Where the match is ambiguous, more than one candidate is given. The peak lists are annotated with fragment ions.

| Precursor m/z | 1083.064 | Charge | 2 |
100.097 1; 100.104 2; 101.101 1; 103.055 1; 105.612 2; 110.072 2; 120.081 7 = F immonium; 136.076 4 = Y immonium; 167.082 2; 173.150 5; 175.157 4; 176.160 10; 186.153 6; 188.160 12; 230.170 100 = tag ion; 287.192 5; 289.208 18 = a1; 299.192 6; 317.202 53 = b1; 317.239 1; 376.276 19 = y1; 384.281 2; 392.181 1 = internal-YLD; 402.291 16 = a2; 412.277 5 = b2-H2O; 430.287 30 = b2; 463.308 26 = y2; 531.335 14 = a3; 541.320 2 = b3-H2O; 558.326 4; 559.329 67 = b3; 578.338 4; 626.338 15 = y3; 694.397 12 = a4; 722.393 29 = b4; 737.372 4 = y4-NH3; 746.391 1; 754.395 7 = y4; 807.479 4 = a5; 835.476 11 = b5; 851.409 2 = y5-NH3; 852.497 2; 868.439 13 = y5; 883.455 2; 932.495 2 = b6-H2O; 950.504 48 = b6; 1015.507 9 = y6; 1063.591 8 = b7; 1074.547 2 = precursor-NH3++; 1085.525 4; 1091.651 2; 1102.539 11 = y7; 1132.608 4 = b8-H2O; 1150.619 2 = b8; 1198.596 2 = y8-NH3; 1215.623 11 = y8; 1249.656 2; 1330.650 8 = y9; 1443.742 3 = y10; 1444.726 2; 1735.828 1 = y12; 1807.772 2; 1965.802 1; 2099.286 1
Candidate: (tmt)-SLEYLDLSFNQM(diox)SK(tmt) (90%)
PTMs: a TMT 6/10/11-plex tag on the N-terminus, dioxidation on M12 and a TMT 6/10/11-plex tag on K14; Molecular formula: C90[13C]8H155N19[15N]2O31S; Theoretical neutral mass: 2164.1128 Da; Bond coverage: 13 of 13; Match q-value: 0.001; Measured neutral mass: 2164.113 Da; Order not shown by the fragments: none

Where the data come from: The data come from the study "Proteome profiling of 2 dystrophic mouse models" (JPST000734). Organism(s): Mus musculus. The sample: strain: C57BL/6 background; material: tibialis anterior muscle; health: mixed: healthy and Duchenne muscular dystrophy models; time: 80 weeks of age; multiplexed genotypes: wild type, mdx, mdx52 (3 mice each); fraction: IEF fraction 35. Protein cleavage by trypsin. How were the spectra acquired? On Q Exactive, using HCD.